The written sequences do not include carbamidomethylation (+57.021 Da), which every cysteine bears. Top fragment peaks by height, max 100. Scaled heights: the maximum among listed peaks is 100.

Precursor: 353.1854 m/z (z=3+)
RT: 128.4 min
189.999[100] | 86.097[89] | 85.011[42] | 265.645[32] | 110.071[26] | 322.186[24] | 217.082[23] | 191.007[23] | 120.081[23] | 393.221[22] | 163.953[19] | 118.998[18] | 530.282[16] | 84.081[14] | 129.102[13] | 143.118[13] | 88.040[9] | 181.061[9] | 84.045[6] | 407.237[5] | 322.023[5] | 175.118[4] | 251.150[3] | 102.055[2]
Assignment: DEGLLHAFR
Confidence in the match: 99%
Modifications: none
Chemical formula: C47H72N14O14
Backbone bonds with an ion: 5 of 8
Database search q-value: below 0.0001
Observed mass: 1056.534 Da
Ions assigned: 84.05 imm E-H2O, 86.10 imm L/I, 88.04 a_1+, 102.06 imm E, 110.07 imm H, 120.08 imm F, 175.12 y_1+, 217.08 a_2+, 251.15 int LH, 265.65 y_4++, 322.19 y_2+, 393.22 y_3+, 407.24 y_7++, 530.28 y_4+

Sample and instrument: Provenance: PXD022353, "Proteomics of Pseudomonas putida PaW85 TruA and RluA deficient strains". Species: Pseudomonas putida KT2440. Enzyme: trypsin. Instrument: LTQ Orbitrap XL.